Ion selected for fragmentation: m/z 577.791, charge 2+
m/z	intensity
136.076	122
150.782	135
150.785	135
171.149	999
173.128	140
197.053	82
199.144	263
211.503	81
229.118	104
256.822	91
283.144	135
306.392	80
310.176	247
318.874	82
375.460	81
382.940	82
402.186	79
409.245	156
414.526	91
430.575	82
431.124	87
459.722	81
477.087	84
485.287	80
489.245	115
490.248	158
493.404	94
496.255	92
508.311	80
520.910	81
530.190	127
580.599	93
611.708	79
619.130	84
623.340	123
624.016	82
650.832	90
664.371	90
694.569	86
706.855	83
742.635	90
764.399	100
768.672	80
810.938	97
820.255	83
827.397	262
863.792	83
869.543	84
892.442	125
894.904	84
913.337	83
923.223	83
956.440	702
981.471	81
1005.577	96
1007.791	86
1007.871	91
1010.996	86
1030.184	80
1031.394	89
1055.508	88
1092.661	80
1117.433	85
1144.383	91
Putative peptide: VVEGM(ox)DVVYK
Confidence: very strong, 99%
Modifications: oxidation on M5
Elemental formula: C51H83N11O17S
Bond coverage: 7 of 9
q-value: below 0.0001
Source protein: Peptidyl-prolyl cis-trans isomerase (CHLRE_06g284900v5, A8J282)
Residues: 188-197
Species: Chlamydomonas reinhardtii
Observed mass: 1153.567 Da
Residues whose order the peaks leave open: G4-M5, Y9-K10
Interpreted peaks:
136.076	122	immonium Y
150.782	135	unassigned
150.785	135	unassigned
171.149	999	a2
173.128	140	unassigned
197.053	82	unassigned
199.144	263	b2
211.503	81	unassigned
229.118	104	unassigned
256.822	91	unassigned
283.144	135	unassigned
306.392	80	unassigned
310.176	247	y2
318.874	82	unassigned
375.460	81	unassigned
382.940	82	unassigned
402.186	79	unassigned
409.245	156	y3
414.526	91	unassigned
430.575	82	unassigned
431.124	87	unassigned
459.722	81	unassigned
477.087	84	unassigned
485.287	80	unassigned
489.245	115	unassigned
490.248	158	unassigned
493.404	94	unassigned
496.255	92	unassigned
508.311	80	y4
520.910	81	unassigned
530.190	127	unassigned
580.599	93	unassigned
611.708	79	unassigned
619.130	84	unassigned
623.340	123	y5
624.016	82	unassigned
650.832	90	unassigned
664.371	90	unassigned
694.569	86	unassigned
706.855	83	unassigned
742.635	90	unassigned
764.399	100	unassigned
768.672	80	unassigned
810.938	97	unassigned
820.255	83	unassigned
827.397	262	y7
863.792	83	unassigned
869.543	84	unassigned
892.442	125	y8-CH4SO
894.904	84	unassigned
913.337	83	unassigned
923.223	83	unassigned
956.440	702	y8
981.471	81	unassigned
1005.577	96	unassigned
1007.791	86	unassigned
1007.871	91	unassigned
1010.996	86	unassigned
1030.184	80	unassigned
1031.394	89	unassigned
1055.508	88	y9
1092.661	80	unassigned
1117.433	85	unassigned
1144.383	91	unassigned

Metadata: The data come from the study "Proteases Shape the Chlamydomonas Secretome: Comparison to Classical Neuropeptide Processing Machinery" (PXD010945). Sample species: Chlamydomonas reinhardtii. The peptides result from digestion with trypsin. The instrument was Orbitrap Fusion.